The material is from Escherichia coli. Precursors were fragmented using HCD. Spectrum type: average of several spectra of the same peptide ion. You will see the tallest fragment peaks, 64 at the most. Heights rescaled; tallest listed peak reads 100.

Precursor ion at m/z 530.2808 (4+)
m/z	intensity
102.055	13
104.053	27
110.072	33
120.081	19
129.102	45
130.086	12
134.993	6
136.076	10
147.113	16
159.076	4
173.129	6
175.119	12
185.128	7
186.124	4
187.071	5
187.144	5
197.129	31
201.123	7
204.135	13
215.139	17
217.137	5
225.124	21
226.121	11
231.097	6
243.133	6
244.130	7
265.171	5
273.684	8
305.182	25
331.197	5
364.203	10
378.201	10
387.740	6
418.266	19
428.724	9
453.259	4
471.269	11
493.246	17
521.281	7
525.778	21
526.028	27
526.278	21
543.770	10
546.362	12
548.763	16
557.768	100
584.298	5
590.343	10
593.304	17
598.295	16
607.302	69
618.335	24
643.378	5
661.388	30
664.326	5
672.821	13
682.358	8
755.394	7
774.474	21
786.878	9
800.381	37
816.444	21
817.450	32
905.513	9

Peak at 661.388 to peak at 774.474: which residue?
Delta = 113.086; match: leucine or isoleucine (L/I) (residue mass 113.084).

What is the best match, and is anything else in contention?
RTVNFHTEEVMLDKITGK (99%)

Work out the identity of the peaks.
102.055 imm E, 104.053 imm M, 110.072 imm H, 120.081 imm F, 129.102 y(1)-H2O, 130.086 y(1)-NH3, 147.113 y(1), 159.076 internal TG, 186.124 y(2)-H2O, 187.144 internal IT-CO, 197.129 internal IT-H2O, 201.123 y(4)-NH3²⁺, 204.135 y(2), 215.139 internal IT, 231.097 internal TE, 244.130 internal DK, 265.171 y(5)-NH3²⁺, 273.684 y(5)²⁺, 305.182 y(3), 331.197 y(6)²⁺, 378.201 b(6)²⁺, 387.740 y(7)²⁺, 418.266 y(4), 428.724 b(7)²⁺, 453.259 y(8)²⁺, 471.269 b(4), 493.246 b(8)²⁺, 525.778 parent-H2O⁴⁺, 526.028 parent-NH3⁴⁺, 526.278 parent-NH3⁴⁺ 13C, 546.362 y(5), 548.763 b(9)-H2O²⁺, 557.768 b(9)²⁺, 590.343 a(5), 598.295 b(10)-H2O²⁺, 607.302 b(10)²⁺, 618.335 b(5), 643.378 y(6)-H2O, 661.388 y(6), 672.821 b(11)²⁺, 682.358 y(12)²⁺, 755.394 b(6), 774.474 y(7), 786.878 b(13)²⁺, 905.513 y(8)

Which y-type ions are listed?
y1, y2, y3, y4, y5, y6, y7, y8 and y12.

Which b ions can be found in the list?
b4, b5, b6, b7, b8, b9, b10, b11 and b13.